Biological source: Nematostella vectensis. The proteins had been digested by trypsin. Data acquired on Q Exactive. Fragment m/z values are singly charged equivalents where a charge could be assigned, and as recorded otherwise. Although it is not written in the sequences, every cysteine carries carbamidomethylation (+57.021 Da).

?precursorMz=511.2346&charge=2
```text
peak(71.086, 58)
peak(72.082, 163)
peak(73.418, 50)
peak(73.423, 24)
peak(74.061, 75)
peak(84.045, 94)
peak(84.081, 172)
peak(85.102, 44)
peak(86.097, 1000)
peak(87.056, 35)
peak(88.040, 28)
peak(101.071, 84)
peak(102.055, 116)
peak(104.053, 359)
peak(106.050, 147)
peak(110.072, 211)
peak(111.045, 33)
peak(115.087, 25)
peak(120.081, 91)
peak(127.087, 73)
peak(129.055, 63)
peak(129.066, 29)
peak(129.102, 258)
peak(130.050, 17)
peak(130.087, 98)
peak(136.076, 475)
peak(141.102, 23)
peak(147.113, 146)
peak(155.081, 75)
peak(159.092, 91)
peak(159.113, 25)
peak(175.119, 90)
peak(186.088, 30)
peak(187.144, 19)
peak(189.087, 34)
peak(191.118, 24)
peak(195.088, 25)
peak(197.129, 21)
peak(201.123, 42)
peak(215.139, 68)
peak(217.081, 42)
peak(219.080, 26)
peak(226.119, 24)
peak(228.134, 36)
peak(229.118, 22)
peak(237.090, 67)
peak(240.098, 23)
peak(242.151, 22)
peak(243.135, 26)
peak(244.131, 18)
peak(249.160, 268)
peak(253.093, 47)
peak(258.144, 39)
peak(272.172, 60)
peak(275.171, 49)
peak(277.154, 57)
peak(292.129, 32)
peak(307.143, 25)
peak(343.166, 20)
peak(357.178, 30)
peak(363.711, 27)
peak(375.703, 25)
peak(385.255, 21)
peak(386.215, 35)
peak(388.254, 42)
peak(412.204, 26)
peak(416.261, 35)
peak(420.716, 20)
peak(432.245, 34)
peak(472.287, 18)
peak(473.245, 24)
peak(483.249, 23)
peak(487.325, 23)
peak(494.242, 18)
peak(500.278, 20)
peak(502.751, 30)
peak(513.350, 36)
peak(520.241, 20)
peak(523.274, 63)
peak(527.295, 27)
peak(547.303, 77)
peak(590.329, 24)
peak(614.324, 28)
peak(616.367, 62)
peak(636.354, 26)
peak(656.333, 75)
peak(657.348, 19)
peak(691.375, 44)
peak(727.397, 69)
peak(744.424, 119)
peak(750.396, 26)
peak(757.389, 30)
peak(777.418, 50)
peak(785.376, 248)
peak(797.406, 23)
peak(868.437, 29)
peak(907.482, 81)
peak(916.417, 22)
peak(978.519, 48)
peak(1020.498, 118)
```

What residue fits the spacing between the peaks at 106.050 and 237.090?
A gap of 131.040 fits methionine (M), residue mass 131.040.

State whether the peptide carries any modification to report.
No, nothing to report.

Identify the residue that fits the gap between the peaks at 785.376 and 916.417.
Spacing 131.041 -> methionine (M), residue mass 131.040.

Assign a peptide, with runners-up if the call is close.
1. ADRLAEEMS	0.95

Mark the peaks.
immonium E-18 at 84.045; immonium L/I at 86.097; y1-18 at 88.040; immonium E at 102.055; immonium M at 104.053; y1 at 106.050; y2-18 at 219.080; y2 at 237.090; b3 at 343.166; b5 at 527.295; b6 at 656.333; b7 at 785.376; b8 at 916.417

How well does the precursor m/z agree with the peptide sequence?
The computed m/z is 511.2346; the error is therefore 0.0 ppm.

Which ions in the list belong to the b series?
b3, b5, b6, b7 and b8.

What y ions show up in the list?
y1 and y2.

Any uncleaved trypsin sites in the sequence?
The chain stayed uncut after R3, which makes 1.